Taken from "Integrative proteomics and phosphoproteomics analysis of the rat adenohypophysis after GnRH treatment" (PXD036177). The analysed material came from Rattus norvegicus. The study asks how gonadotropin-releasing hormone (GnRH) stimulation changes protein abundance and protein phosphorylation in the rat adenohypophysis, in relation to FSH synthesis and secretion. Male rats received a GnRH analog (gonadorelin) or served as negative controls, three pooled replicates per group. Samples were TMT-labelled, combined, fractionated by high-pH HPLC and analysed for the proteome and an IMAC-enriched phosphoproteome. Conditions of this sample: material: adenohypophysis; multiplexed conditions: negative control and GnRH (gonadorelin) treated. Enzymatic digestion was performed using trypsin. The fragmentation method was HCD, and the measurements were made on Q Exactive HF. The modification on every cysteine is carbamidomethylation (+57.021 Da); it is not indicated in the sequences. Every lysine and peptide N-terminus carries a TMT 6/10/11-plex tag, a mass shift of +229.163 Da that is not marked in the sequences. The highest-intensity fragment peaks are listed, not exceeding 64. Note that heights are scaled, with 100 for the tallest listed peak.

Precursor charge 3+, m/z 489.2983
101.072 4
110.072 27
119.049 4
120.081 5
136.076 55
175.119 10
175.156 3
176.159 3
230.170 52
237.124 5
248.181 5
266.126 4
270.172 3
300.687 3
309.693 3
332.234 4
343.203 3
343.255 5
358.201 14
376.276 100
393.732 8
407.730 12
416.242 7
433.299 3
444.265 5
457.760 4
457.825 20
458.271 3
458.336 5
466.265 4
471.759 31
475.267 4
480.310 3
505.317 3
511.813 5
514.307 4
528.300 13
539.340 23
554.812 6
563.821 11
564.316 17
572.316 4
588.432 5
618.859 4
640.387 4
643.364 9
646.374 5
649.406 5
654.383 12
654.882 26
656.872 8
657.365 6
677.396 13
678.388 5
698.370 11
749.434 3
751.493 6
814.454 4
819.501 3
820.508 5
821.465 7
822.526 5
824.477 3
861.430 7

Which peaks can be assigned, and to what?
376.276 is y1 +K, 588.432 is y3 +VL, 751.493 is y4 +Y, 511.813 is y6++ +RD, 444.265 is b2 +VD, 300.687 is b3++ +R, 358.201 is b4++ +D, 698.370 is b4-NH3, 861.430 is b5-NH3, 136.076 is Y immonium, 230.170 is cleaved tag

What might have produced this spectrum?
VDRDYVLK - very high

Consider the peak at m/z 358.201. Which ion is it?
At m/z 358.201: b4++, corresponding to the first 4 residues (VDRD), charge 2+.

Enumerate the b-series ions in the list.
b2, b3 and b4.

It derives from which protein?
Protein HTATIP2 (Htatip2, B0BNF8), residues 107 to 114.

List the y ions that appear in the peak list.
y1, y3, y4 and y6.